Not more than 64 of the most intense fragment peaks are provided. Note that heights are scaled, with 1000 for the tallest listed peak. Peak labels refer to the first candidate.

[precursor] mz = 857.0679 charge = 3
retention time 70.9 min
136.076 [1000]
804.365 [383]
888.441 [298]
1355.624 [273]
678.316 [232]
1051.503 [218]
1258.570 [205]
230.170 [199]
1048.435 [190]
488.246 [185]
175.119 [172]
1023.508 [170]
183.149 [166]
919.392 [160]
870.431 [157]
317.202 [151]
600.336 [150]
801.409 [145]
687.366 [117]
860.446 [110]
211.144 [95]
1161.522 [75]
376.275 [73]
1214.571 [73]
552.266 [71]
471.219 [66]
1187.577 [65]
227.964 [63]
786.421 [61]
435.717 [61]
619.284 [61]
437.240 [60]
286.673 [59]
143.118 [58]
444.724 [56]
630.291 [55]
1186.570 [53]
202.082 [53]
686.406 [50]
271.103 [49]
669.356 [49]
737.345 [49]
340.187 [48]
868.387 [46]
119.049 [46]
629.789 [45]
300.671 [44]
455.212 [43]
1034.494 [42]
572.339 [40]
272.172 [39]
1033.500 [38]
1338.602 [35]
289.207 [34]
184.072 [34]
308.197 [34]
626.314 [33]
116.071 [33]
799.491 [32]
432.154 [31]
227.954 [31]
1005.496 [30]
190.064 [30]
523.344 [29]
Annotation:
m/z 136.076: imm Y
m/z 175.119: y(1)
m/z 183.149: internal-PL-CO
m/z 184.072: internal-SN-H2O
m/z 202.082: internal-SN
m/z 211.144: internal-PL
m/z 230.170: tag ion
m/z 289.207: a(1)
m/z 308.197: internal-PPL
m/z 317.202: b(1)
m/z 340.187: internal-PLE
m/z 432.154: internal-DGQM
m/z 437.240: internal-PPLE
m/z 455.212: internal-PLED
m/z 471.219: y(4)-NH3
m/z 488.246: y(4)
m/z 552.266: internal-PPLED
m/z 572.339: a(3)
m/z 600.336: b(3)
m/z 619.284: y(5)
m/z 629.789: y(11)++
m/z 630.291: y(11)++ isotope
m/z 669.356: b(4)-H2O
m/z 678.316: y(12)++
m/z 687.366: b(4)
m/z 801.409: b(5)
m/z 804.365: y(7)
m/z 860.446: a(6)
m/z 870.431: b(6)-H2O
m/z 888.441: b(6)
m/z 919.392: y(8)
m/z 1023.508: a(7)
m/z 1033.500: b(7)-H2O
m/z 1048.435: y(9)
m/z 1051.503: b(7)
m/z 1161.522: y(10)
m/z 1186.570: a(8)
m/z 1187.577: a(8) isotope
m/z 1214.571: b(8)
m/z 1258.570: y(11)
m/z 1338.602: y(12)-NH3
m/z 1355.624: y(12)
Suggested sequence: [+229.1629]-SPWSNSYYPPLEDGQMPSER (0.99)
Calculated mass: 2568.1794 Da
Explained intensity: 85%
Bond coverage: 15 of 19
Precursor neutral mass: 2568.182 Da
Order not fixed by the main ion series: P2-W3, G14-Q15, P17-E19

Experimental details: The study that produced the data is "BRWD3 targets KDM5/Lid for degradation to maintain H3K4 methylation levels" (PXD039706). The sample under study is from Drosophila melanogaster. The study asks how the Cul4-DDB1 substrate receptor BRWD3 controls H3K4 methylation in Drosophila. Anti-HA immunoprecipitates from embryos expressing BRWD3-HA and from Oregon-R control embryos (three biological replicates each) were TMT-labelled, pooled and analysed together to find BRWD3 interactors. Conditions of this sample: material: embryos; time: 18-24 h after egg laying; extract: anti-HA immunoprecipitation; mixed conditions: BRWD3-HA IP and Oregon-R control IP, 3 replicates each. Protease used: trypsin. Mass spectrometer: Orbitrap Fusion. Fragmentation method: HCD.